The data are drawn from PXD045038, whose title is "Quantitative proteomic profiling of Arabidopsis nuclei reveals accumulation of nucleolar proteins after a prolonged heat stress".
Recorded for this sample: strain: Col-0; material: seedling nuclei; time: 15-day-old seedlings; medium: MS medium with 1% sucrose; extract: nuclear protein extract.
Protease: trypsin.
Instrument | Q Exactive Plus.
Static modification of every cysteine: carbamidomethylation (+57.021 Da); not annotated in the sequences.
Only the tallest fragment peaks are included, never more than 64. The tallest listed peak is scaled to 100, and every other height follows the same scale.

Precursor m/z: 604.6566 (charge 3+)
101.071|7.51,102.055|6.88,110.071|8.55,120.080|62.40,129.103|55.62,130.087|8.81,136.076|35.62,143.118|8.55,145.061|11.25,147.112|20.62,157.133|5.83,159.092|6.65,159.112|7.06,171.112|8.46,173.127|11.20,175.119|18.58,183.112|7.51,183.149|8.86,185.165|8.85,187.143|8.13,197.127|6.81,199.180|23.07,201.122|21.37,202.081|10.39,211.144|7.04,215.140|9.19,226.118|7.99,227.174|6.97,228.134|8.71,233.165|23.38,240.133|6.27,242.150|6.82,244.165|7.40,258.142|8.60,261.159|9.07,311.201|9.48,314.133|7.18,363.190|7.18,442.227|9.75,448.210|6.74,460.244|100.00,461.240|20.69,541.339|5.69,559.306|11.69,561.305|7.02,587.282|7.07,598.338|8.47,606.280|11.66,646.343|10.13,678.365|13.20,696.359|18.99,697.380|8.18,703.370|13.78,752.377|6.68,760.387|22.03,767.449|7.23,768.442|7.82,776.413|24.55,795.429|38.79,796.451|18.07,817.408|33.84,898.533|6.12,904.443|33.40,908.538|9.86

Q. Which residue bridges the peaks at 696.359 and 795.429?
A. With a residue mass of 99.068, valine (V) matches the gap of 99.070.

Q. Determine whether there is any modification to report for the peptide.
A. No, none to report.

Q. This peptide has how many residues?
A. Its length is 18 residues.

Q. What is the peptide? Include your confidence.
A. KYFIGSVLSGGGSVPSEK 0.99

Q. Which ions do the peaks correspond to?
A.
102.06 → Imm-E
120.08 → Imm-F
129.10 → y1-H2O
130.09 → y1-NH3
136.08 → Imm-Y
143.12 → int(IG-CO)
145.06 → int(GS)
147.11 → y1
171.11 → int(IG)
183.11 → int(LS-H2O)
197.13 → int(VP)
201.12 → int(LS)
233.17 → int(FI-CO)
258.14 → y2-H2O
261.16 → int(FI)
314.13 → int(PSE)
363.19 → y3
442.23 → y4-H2O
460.24 → y4
559.31 → y5
646.34 → y6
678.37 → b6-H2O
696.36 → b6
703.37 → y7
752.38 → y16-NH3^2
760.39 → y8
767.45 → a7
795.43 → b7
817.41 → y9
904.44 → y10
908.54 → b8

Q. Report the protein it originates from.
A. Glycosyl hydrolase family protein (BGLC1, A0A1P8BG25), residues 146 to 163 (other genes whose proteins hold it: 1).

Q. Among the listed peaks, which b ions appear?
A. b6, b7 and b8.

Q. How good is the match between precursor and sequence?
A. Calculation gives m/z 604.6561, hence an error of +0.8 ppm.